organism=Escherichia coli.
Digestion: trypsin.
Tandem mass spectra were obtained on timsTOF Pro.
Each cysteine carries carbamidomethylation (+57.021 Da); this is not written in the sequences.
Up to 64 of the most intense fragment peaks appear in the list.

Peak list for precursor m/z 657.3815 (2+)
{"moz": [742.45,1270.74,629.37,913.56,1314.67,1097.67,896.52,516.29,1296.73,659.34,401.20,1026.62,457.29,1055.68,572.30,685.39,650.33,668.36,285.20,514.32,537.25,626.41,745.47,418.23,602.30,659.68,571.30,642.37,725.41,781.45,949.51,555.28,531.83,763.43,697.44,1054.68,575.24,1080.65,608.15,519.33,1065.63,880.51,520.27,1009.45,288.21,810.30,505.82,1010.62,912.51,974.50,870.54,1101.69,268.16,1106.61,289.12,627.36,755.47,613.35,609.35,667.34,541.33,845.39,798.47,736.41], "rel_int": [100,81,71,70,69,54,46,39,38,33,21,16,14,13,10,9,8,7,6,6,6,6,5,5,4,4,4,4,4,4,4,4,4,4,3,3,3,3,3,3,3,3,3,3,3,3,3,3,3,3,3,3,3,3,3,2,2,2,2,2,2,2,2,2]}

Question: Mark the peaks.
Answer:
y2 288.21
y4 516.29
y5 629.37
y6 742.45
y7 913.56
y7²⁺ 457.29
y8 1026.62
y9 1097.67
b4 401.20
b5 572.30
b6 685.39
b7 798.47
b8 912.51
y7-NH3 896.52
y9-NH3 1080.65
b5-NH3 555.28
b6-NH3 668.36
b7-NH3 781.45

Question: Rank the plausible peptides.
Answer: SEALK(+43.01)ILNNIR (90%)

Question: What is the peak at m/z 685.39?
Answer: The signal at m/z 685.39 corresponds to b6, namely the first 6 residues (SEALKI), charge 1+.

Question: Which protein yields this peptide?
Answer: DNA-binding protein H-NS (hns, P0ACG0), residues 2 to 12.